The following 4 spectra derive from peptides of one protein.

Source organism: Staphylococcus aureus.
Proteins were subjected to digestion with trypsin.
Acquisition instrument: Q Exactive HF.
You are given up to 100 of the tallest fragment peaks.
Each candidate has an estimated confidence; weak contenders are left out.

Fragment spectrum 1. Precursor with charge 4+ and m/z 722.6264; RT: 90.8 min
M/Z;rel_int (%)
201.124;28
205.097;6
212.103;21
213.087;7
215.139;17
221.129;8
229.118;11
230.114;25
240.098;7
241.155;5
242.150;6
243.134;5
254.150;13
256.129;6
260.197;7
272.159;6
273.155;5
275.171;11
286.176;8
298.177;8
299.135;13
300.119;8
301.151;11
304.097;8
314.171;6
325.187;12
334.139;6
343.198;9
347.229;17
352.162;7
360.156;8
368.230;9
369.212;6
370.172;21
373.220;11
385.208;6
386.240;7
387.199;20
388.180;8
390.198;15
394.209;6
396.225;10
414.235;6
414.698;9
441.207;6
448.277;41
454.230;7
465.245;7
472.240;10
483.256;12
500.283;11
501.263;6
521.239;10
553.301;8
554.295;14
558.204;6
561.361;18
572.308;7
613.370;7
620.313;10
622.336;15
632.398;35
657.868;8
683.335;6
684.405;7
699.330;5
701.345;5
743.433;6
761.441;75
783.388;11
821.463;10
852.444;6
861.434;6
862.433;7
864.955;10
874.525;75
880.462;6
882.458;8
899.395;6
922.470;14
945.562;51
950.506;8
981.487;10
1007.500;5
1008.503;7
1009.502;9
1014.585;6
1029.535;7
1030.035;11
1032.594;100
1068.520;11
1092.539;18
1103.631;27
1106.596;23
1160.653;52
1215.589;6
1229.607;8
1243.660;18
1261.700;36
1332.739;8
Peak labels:
387.199 → y3 +PDR
500.283 → y4 +I
613.370 → y5 +I
684.405 → y6 +A
821.463 → y7 +H
950.506 → y8 +E
1106.596 → y10 +GV
1243.660 → y11 +H
622.336 → y11++
864.955 → y16++
922.470 → y17++ +N[+0.9840]
1029.535 → y19++ +TI
215.139 → b2 +IT
272.159 → b3 +G
343.198 → b4 +A
501.263 → b6 +GT
370.172 → y3-NH3
254.150 → b3-H2O
325.187 → b4-H2O
483.256 → b6-H2O
699.330 → b8-H2O
1030.035 → y19++ isotope
Assignment: ITGAGTDTITIN[+0.9840]GVESLHGVEHAIIPDR [0.98]

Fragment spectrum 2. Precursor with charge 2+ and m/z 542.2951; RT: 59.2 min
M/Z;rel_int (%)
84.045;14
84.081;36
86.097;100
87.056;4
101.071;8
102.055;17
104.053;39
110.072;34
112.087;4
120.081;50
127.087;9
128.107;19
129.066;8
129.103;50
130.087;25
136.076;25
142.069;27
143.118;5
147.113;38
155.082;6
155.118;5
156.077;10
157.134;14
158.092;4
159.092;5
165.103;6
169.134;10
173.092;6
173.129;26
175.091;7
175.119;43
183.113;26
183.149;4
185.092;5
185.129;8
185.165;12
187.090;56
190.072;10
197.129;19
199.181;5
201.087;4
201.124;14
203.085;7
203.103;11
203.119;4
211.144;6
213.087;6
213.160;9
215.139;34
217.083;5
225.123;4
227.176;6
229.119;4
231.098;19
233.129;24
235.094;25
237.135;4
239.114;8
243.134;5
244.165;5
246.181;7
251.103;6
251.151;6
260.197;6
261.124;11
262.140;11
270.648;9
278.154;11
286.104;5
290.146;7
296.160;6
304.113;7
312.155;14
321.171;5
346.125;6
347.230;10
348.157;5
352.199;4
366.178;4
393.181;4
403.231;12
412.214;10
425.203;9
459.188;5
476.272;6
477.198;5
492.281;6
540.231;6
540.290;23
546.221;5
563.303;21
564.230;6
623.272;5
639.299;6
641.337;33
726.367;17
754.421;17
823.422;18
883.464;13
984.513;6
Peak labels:
175.119 → y1 +R
290.146 → y2 +D
403.231 → y3 +L
540.290 → y4 +H
270.648 → y4++
641.337 → y5 +T
321.171 → y5++
754.421 → y6 +L
883.464 → y7 +E
984.513 → y8 +T
201.124 → b2 +VT
158.092 → y1-NH3
183.113 → b2-H2O
312.155 → b3-H2O
173.129 → a2
352.199 → internal-LTH
366.178 → internal-HLD
84.045 → immonium E-H2O
86.097 → immonium L/I
102.055 → immonium E
110.072 → immonium H
112.087 → immonium R-NH3
Assignment: VTELTHLDR [0.99]

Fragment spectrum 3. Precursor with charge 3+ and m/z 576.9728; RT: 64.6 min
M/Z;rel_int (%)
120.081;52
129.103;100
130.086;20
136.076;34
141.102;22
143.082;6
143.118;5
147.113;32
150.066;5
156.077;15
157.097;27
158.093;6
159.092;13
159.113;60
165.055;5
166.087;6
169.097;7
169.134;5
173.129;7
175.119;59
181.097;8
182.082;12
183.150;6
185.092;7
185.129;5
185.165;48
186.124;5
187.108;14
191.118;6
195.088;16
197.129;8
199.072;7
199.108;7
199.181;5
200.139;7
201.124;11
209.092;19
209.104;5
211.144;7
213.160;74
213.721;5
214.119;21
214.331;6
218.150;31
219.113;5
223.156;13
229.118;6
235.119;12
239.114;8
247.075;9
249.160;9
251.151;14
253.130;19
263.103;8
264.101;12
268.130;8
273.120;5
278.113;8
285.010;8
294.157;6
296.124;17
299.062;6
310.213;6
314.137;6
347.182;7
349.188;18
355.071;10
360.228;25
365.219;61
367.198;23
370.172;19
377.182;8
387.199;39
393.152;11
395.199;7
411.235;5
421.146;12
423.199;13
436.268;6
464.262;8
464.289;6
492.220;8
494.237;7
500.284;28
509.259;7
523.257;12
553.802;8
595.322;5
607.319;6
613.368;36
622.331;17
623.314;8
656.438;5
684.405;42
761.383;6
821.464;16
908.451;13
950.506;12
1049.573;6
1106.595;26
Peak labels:
175.119 → y1 +R
387.199 → y3 +PD
500.284 → y4 +I
613.368 → y5 +I
684.405 → y6 +A
821.464 → y7 +H
411.235 → y7++
950.506 → y8 +E
1049.573 → y9 +V
1106.595 → y10 +G
553.802 → y10++
622.331 → y11++ +H
157.097 → b2 +GV
623.314 → b6
908.451 → b9 +GVE
523.257 → b10++ +H
158.093 → y1-NH3
273.120 → y2-NH3
370.172 → y3-NH3
268.130 → b3-H2O
129.103 → a2
595.322 → a6
294.157 → internal-HGV
423.199 → internal-HGVE
Assignment: GVESLHGVEHAIIPDR [0.99]

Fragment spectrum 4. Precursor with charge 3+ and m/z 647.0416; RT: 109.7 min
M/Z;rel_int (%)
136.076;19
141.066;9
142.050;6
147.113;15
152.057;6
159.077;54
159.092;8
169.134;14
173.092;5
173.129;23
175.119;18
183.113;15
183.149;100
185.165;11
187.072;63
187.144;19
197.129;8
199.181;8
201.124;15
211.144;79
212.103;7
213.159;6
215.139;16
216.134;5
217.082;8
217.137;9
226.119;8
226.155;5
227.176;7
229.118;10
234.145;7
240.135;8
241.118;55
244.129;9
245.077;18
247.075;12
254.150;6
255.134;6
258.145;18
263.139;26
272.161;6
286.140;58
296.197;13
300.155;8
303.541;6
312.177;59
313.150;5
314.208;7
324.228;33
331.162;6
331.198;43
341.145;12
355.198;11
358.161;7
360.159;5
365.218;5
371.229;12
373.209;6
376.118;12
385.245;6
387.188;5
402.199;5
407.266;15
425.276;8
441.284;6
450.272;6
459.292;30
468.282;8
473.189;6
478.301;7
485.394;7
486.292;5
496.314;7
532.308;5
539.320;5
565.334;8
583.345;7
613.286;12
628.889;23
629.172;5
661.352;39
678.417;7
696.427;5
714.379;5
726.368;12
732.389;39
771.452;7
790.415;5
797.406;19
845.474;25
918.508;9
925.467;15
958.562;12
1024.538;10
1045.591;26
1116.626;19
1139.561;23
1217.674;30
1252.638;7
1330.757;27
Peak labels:
147.113 → y1 +K
234.145 → y2 +S
331.198 → y3 +P
459.292 → y4 +K
661.352 → y6 +SD
732.389 → y7 +A
845.474 → y8 +L
958.562 → y9 +L
1045.591 → y10 +S
1116.626 → y11 +A
1217.674 → y12 +T
1330.757 → y13 +L
187.072 → b2 +N[+0.9840]A
286.140 → b3 +V
216.134 → y2-H2O
441.284 → y4-H2O
714.379 → y7-H2O
159.077 → a2
258.145 → a3
254.150 → internal-ASL-H2O
272.161 → internal-ASL
296.197 → internal-SLL-H2O
313.150 → internal-SDK-H2O
314.208 → internal-SLL
324.228 → internal-LPI
331.162 → internal-SDK
373.209 → internal-LTAS
385.245 → internal-ASLL
387.188 → internal-LASD
402.199 → internal-ASDK
425.276 → internal-PILT
496.314 → internal-PILTA
583.345 → internal-PILTAS
Assignment: N[+0.9840]AVLPILTASLLASDKPSK [0.98]

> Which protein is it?
UDP-N-acetylglucosamine 1-carboxyvinyltransferase 1 (murA1, Q931H5).

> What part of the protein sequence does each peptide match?
NAVLPILTASLLASDKPSK (23-41), ITGAGTDTITINGVESLHGVEHAIIPDR (209-236), GVESLHGVEHAIIPDR (221-236), VTELTHLDR (392-400).

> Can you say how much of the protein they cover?
56 out of 421 residues (13%).